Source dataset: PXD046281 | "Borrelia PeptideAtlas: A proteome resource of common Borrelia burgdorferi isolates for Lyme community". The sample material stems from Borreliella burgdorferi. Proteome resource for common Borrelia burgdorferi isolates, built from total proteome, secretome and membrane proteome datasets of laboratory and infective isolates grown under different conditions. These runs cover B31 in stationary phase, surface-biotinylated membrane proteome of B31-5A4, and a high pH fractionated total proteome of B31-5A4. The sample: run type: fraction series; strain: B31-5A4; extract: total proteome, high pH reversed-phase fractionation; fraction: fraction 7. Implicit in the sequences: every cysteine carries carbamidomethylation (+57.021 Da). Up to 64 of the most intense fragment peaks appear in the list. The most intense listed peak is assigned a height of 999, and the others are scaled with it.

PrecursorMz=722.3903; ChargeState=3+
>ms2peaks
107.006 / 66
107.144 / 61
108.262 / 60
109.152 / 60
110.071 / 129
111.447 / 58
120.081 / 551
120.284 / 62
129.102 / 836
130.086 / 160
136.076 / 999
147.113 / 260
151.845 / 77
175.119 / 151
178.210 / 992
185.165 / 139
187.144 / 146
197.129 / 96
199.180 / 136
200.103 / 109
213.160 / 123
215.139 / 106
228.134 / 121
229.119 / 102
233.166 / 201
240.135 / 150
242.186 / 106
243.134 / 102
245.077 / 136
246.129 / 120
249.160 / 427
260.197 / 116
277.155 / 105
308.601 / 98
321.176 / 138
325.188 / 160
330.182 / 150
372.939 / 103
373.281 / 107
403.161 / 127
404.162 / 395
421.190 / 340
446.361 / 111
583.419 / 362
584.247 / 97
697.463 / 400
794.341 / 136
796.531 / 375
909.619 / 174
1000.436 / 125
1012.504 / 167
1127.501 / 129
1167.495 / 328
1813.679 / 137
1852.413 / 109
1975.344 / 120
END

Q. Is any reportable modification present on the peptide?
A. No, nothing to report.

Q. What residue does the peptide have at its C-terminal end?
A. K, that is, lysine.

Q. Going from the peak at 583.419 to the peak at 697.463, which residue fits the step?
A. A residue mass of 114.043, that of asparagine (N), matches the observed gap of 114.044.

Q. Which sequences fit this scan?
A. IFCIVDTYDELVNPIIIK
How sure: confident, 99%

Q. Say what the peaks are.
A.
mz,ion
120.08,imm(F)
129.10,y1-H2O
130.09,y1-NH3
136.08,imm(Y)
147.11,y1
187.14,y3²⁺
233.17,a2
242.19,y2-H2O
260.20,y2
325.19,int(NPI)
373.28,y3
421.19,b3
583.42,y5
697.46,y6
796.53,y7
909.62,y8
1127.50,b9